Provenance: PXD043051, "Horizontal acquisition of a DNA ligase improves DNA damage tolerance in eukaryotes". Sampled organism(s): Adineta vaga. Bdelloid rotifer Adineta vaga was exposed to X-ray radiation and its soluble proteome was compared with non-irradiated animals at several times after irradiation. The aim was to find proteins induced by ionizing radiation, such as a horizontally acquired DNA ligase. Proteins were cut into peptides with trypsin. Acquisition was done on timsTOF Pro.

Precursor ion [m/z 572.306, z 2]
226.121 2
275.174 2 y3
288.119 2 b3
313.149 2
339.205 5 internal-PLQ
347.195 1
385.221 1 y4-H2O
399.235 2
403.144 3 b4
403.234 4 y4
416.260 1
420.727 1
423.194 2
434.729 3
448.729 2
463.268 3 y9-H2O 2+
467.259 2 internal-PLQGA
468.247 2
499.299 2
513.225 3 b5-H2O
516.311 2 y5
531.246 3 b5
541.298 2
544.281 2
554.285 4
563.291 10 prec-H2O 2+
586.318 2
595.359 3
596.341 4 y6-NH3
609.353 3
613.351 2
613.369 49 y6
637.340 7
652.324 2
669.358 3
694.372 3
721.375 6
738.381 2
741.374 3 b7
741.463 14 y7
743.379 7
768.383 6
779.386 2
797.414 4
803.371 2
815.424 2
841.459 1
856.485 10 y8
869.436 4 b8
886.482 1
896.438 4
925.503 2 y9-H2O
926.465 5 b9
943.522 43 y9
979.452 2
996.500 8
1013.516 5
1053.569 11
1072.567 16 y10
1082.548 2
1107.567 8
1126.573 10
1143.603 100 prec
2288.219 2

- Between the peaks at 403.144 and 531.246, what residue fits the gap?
  The spacing comes out at 128.102. That corresponds to lysine (K), residue mass 128.095.

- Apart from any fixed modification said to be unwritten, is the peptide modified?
  No modifications to list.

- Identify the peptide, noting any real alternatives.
  * AESDKPLQGAK 99%

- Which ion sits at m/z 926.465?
  The m/z 926.465 peak is b9, meaning the first 9 residues (AESDKPLQG), charge 1+.